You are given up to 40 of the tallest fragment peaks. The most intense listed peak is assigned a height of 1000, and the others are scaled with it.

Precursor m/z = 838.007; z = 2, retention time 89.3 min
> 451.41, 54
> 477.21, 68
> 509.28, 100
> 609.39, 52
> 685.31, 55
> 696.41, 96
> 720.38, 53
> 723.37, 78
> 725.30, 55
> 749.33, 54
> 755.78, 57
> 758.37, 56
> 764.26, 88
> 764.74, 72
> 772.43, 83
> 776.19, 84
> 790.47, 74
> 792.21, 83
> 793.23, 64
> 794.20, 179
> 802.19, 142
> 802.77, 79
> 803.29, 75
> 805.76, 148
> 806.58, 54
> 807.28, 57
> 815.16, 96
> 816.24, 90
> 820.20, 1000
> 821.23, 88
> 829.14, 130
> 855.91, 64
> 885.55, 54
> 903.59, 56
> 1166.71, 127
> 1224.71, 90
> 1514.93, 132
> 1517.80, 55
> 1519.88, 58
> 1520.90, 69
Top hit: (+304.21)-GFPLALSYAK(+304.21)
P(correct): 0.99
Calculated monoisotopic mass: 1674.0002 Da
Explained intensity: 18%
Protein: Ketol-acid reductoisomerase (NADP(+)) (ilvC, A0A291QG73)
Protein's organism: Streptomyces formicae
Neutral mass: 1673.999 Da
Residues whose order the peaks leave open: G1-F2, P3-A5, Y8-A9
Fragment ions: 451.41 (y1), 509.28 (b2), 685.31 (y3), 772.43 (y4), 790.47 (b5), 829.14 (prec-H2O 2+), 903.59 (b6), 1166.71 (y8), 1224.71 (b9)

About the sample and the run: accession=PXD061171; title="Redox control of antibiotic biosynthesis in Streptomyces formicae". Source species: Streptomyces formicae. The protease used was trypsin. Instrument and fragmentation method: Orbitrap Eclipse, CID. Fragments were measured at unit resolution, so match them within 0.5 m/z.